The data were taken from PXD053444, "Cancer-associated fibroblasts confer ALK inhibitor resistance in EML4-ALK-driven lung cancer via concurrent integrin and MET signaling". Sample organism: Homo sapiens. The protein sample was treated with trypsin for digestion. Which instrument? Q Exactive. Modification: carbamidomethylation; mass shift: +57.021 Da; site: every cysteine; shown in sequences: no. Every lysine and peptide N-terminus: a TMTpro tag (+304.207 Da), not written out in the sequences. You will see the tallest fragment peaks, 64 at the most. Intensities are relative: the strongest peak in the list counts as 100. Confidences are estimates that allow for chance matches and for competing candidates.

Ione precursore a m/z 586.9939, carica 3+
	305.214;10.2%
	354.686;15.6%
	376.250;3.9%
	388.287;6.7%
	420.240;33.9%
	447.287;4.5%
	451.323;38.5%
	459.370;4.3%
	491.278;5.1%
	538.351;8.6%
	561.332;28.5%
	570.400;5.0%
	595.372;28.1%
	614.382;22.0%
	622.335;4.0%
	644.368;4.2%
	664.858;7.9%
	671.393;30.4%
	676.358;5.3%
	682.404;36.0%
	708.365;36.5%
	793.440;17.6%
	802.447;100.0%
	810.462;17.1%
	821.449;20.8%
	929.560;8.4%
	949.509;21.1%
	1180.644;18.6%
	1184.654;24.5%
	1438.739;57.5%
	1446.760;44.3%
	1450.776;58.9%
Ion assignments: 451.32 y1 | 538.35 y2 | 595.37 y3 | 682.40 y4 | 810.46 y5 | 376.25 b1 | 447.29 b2 | 561.33 b3 | 708.37 b4 | 821.45 b5 | 949.51 b6 | 793.44 y5-NH3 | 644.37 b4-CH4SO | 305.21 cleaved tag
Peptide candidates:
1. AANM(ox)LQQSGSK, probability 0.99
PTMs: oxidation on M4; Molecular formula: C61[13C]14H129N17[15N]4O24S; Theoretical neutral mass: 1757.9591 Da; Backbone bonds with an ion: 10 of 10; Protein: ATP-dependent DNA helicase Q1 (RECQL, P46063); Position in protein: 627-637; Organism: Homo sapiens; Order not shown by the fragments: none